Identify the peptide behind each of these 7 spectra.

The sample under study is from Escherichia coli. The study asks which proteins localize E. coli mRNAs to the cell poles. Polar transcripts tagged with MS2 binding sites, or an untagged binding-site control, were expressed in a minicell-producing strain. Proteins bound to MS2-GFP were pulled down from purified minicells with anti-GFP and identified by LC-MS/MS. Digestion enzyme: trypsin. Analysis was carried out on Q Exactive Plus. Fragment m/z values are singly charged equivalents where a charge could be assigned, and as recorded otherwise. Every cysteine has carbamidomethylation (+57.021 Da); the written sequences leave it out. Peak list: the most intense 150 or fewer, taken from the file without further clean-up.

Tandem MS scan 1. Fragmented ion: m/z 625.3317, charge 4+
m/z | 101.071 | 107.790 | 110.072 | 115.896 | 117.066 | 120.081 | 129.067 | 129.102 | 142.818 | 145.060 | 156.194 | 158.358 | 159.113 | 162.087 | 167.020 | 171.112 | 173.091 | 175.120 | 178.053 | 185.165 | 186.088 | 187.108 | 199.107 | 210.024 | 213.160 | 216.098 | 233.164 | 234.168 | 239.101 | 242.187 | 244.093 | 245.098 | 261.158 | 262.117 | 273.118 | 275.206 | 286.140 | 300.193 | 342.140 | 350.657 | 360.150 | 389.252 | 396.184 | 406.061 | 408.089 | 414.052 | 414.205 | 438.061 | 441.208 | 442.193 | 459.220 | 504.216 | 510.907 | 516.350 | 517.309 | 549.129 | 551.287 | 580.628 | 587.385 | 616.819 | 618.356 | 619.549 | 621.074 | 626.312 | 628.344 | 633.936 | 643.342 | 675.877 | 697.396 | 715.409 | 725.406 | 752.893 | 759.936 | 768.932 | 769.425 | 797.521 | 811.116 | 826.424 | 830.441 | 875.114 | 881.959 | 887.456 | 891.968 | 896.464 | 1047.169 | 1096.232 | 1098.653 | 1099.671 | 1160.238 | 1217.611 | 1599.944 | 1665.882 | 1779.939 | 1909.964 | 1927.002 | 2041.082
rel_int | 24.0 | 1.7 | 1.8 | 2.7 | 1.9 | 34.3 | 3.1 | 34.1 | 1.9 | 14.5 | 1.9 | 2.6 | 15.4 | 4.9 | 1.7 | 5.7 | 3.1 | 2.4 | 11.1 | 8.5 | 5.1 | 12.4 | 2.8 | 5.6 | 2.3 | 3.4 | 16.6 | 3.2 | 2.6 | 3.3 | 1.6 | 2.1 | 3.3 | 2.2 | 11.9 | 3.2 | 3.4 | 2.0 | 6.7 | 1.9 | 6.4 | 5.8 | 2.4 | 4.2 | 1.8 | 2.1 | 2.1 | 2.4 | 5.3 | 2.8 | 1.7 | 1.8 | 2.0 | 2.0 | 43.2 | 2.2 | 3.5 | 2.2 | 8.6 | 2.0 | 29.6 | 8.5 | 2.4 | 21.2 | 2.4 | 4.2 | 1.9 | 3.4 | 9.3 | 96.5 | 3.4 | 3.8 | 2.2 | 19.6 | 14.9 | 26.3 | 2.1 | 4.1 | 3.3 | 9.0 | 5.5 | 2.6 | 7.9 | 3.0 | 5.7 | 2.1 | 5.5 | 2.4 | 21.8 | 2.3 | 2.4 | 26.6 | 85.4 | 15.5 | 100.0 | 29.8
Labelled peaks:
101.071 immonium Q
110.072 immonium H
117.066 a2
120.081 immonium F
129.102 y1-H2O
145.060 b2
159.113 internal SV-CO
185.165 internal VI-CO
186.088 internal GQ
187.108 internal SV
213.160 internal VI
216.098 internal QS
233.164 internal IF-CO
234.168 internal IF-CO M+1
242.187 internal LK
244.093 internal NE
261.158 internal IF
262.117 internal FN
273.118 b3
275.206 y2
300.193 internal SVI
342.140 b4-H2O
360.150 b4
441.208 b5-H2O
442.193 b5-NH3
459.220 b5
516.350 y4
587.385 y5
618.356 y11^2
621.074 p-NH3^4
675.877 y12^2
725.406 y13^2
768.932 y14^2
797.521 y7
881.959 y16-NH3^2
1098.653 y10
1665.882 y15
1779.939 y16
1909.964 y17-NH3
1927.002 y17
Candidate: SGQSVIFNESVDHGPFPLAQLKK, probability 0.99
Calculated monoisotopic mass: 2497.2965 Da
Error: +0.5 ppm
Bond coverage: 16 of 22
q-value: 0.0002
Measured neutral mass: 2497.298 Da

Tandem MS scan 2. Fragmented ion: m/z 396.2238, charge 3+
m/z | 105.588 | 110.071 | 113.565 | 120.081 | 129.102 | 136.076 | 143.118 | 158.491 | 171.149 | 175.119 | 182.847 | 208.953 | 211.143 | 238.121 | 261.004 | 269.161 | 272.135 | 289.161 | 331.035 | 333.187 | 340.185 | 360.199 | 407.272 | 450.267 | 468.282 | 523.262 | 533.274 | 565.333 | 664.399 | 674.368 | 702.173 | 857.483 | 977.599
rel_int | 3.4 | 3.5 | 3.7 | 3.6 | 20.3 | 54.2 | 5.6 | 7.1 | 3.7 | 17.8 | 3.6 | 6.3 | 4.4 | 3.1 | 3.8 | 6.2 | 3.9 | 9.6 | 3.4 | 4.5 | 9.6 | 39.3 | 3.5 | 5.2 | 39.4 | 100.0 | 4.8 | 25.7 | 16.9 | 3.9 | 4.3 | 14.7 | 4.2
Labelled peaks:
136.076 immonium Y
175.119 y1
211.143 internal PI
272.135 y2-NH3
289.161 y2
340.185 internal PIE
360.199 y3
450.267 b4-H2O
468.282 b4
523.262 y4
565.333 b5
664.399 b6
Candidate: KPIEPVYANR, probability 0.99
Calculated monoisotopic mass: 1185.6506 Da
Error: -0.9 ppm
Bond coverage: 6 of 9
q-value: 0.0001
Measured neutral mass: 1185.650 Da

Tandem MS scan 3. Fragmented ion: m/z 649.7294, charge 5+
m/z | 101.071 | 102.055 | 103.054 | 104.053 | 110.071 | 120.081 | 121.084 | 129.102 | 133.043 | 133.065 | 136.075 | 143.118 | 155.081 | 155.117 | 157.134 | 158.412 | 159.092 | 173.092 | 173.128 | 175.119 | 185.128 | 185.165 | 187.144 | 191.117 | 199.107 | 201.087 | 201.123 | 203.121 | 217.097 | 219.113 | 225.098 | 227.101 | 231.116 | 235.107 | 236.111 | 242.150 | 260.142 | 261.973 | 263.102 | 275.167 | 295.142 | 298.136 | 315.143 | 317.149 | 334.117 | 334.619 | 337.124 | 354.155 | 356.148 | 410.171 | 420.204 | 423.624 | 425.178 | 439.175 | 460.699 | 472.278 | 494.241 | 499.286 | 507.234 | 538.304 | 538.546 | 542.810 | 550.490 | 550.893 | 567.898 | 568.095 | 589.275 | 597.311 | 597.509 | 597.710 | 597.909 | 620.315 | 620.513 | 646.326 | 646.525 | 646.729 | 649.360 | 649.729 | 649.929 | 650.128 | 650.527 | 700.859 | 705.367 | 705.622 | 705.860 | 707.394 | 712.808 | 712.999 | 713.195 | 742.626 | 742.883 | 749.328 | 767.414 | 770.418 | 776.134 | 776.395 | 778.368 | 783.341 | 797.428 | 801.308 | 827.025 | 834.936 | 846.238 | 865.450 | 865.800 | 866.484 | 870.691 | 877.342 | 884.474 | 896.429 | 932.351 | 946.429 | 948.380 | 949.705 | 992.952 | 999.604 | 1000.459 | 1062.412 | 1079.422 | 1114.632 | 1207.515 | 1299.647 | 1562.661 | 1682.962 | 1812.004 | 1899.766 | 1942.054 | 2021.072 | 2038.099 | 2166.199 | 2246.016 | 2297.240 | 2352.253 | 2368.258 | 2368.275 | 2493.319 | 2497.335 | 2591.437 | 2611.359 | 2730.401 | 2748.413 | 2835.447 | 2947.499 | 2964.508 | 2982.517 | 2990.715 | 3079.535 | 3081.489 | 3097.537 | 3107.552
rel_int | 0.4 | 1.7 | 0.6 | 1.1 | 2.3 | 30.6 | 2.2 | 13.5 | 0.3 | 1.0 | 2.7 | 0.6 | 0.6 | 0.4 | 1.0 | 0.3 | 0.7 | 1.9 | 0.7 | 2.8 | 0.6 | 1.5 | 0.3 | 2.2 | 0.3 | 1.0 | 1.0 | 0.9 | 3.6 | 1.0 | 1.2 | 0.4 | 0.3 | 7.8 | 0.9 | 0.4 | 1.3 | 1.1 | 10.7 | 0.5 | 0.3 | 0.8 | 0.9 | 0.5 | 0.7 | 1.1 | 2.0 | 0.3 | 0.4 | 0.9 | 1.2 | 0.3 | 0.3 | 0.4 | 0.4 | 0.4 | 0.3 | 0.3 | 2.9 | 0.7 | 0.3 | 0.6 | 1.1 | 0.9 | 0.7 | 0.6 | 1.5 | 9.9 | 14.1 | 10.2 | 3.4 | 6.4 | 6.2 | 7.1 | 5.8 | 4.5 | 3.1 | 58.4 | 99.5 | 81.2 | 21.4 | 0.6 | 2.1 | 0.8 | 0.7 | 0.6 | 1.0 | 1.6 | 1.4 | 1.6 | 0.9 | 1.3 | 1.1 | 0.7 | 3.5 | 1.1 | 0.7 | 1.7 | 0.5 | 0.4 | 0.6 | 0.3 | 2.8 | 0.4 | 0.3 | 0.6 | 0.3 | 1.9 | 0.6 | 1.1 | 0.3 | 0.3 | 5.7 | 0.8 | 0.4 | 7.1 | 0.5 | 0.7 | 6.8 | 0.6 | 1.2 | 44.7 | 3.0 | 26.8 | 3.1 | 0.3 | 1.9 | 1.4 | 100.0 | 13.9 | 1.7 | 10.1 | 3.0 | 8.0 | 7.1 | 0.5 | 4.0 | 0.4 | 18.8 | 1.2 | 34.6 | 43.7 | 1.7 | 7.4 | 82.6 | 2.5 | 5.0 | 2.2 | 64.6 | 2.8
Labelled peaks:
101.071 immonium Q
102.055 immonium E
104.053 immonium M
110.071 immonium H
120.081 immonium F
121.084 immonium F M+1
173.092 internal EA-CO
175.119 y1
199.107 internal PE-CO
201.087 internal EA
225.098 internal SH
227.101 internal PE
235.107 a2
236.111 a2 M+1
242.150 internal QI
260.142 internal MK
263.102 b2
410.171 b3
439.175 b7^2
567.898 y24^5
568.095 y24^5 M+1
597.311 y25^5
597.509 y25^5 M+1
597.710 y25^5 M+2
597.909 y25^5 M+3
620.315 y26^5
620.513 y26^5 M+1
646.326 p-NH3^5
646.525 p-NH3^5 M+1
646.729 p-NH3^5 M+2
649.729 p^5
649.929 p^5 M+1
650.128 p^5 M+2
707.394 y12^2
770.418 y6-NH3
877.342 b7
948.380 b8
999.604 y8
1079.422 b9
1114.632 y9
1207.515 b10
1562.661 b13
1682.962 y14
1812.004 y15
2021.072 y17-NH3
2038.099 y17
2166.199 y18
2246.016 b19
2297.240 y19
2368.275 y20
2611.359 y22
2730.401 y23-H2O
2748.413 y23
2835.447 y24
2964.508 y25-H2O
2982.517 y25
3079.535 y26-H2O
3097.537 y26
Candidate: FDFSHNEAMKPEEIRAVEDLVNTQIRR, probability 0.99
Calculated monoisotopic mass: 3243.6095 Da
Error: +0.3 ppm
Bond coverage: 15 of 26
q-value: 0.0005
Measured neutral mass: 3243.611 Da

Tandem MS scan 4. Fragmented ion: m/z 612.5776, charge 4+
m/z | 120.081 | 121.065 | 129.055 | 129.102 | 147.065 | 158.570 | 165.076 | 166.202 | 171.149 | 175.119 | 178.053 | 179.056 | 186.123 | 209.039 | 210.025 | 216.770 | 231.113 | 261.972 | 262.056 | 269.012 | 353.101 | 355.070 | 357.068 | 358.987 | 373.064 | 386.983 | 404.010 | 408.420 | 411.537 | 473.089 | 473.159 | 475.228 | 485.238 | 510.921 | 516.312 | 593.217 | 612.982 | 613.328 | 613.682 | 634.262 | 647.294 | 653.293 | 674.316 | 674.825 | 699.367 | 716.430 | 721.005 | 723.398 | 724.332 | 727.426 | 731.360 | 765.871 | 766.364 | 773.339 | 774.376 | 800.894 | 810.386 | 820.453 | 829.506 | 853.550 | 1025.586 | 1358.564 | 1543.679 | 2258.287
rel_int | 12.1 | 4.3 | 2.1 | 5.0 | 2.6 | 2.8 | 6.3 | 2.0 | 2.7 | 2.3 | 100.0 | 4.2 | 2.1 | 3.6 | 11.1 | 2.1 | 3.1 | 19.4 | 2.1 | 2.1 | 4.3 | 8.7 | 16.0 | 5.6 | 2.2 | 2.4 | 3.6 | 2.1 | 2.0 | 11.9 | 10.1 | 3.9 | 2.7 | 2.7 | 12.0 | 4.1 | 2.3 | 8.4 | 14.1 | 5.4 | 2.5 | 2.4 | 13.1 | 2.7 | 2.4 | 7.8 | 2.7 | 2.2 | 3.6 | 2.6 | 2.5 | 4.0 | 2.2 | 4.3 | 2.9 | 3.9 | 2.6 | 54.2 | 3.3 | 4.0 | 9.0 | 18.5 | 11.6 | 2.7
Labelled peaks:
129.102 y1-H2O
411.537 b11^3
475.228 b8^2
516.312 y5
674.316 b12^2
716.430 y7
765.871 b14-NH3^2
774.376 b14^2
800.894 b15-H2O^2
829.506 y8
Candidate: APREEQHTPVSDISALTVGQALK, probability 0.90
Calculated monoisotopic mass: 2446.2816 Da
Error: -0.1 ppm
Bond coverage: 7 of 22
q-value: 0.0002
Measured neutral mass: 2446.281 Da

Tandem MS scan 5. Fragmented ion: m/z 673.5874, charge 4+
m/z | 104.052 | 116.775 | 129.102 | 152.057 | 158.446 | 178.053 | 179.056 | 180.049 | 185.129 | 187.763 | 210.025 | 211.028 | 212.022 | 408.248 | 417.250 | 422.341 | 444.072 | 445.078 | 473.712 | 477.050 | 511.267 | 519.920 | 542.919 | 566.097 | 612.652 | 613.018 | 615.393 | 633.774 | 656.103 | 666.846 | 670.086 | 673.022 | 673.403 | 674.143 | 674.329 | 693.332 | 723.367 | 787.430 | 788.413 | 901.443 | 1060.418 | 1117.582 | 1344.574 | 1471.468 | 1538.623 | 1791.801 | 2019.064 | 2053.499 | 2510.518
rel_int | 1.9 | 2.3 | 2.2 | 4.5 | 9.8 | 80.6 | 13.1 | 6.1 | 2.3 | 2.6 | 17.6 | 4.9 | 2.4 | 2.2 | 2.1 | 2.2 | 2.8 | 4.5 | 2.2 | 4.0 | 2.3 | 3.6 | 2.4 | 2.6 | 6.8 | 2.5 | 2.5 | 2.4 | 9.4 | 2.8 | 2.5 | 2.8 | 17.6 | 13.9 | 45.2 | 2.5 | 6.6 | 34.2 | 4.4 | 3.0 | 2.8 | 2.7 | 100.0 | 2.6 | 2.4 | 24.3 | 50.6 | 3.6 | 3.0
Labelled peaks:
417.250 y3
615.393 y5
723.367 b12^2
787.430 y7
1117.582 y10
1791.801 b15
Candidate: RTTKLHVHDENNECGIGDVVEIR, probability 0.90
Calculated monoisotopic mass: 2690.3195 Da
Error: +0.4 ppm
Bond coverage: 6 of 22
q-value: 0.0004
Measured neutral mass: 2690.320 Da

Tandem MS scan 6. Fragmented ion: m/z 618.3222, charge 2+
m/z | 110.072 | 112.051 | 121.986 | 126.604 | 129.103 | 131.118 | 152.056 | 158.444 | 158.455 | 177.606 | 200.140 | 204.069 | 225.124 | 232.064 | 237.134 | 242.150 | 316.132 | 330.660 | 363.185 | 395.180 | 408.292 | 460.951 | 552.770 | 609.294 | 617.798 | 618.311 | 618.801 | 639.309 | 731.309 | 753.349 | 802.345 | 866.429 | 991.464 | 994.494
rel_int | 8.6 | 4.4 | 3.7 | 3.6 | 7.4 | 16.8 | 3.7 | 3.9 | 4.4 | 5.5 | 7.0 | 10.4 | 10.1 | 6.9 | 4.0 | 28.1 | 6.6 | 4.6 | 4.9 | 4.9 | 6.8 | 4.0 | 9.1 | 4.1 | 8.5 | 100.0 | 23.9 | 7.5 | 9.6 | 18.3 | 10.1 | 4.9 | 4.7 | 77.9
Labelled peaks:
129.103 y1-H2O
225.124 b2-NH3
242.150 b2
552.770 y11-H2O^2
639.309 y6
753.349 y7
866.429 y8
994.494 y10
Candidate: IQGAINAYNSGK, probability 0.90
Calculated monoisotopic mass: 1234.6306 Da
Error: -0.6 ppm
Bond coverage: 4 of 11
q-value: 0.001
Measured neutral mass: 1234.630 Da

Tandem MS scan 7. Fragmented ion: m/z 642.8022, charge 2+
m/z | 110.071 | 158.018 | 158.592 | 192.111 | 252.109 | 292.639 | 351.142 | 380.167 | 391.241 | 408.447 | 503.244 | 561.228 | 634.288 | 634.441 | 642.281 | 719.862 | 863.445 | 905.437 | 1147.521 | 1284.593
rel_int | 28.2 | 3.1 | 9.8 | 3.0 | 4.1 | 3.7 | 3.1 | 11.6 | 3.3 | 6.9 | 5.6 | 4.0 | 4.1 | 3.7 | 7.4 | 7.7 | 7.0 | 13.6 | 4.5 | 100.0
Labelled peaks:
110.071 immonium H
252.109 b2
380.167 b4
503.244 y5
561.228 b12-NH3^2
634.288 p-NH3^2
905.437 y9
1284.593 p
Candidate: HNGAPAFSPDGSK, probability 0.90
Calculated monoisotopic mass: 1283.5895 Da
Error: +0.3 ppm
Bond coverage: 3 of 12
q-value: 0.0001
Measured neutral mass: 1283.590 Da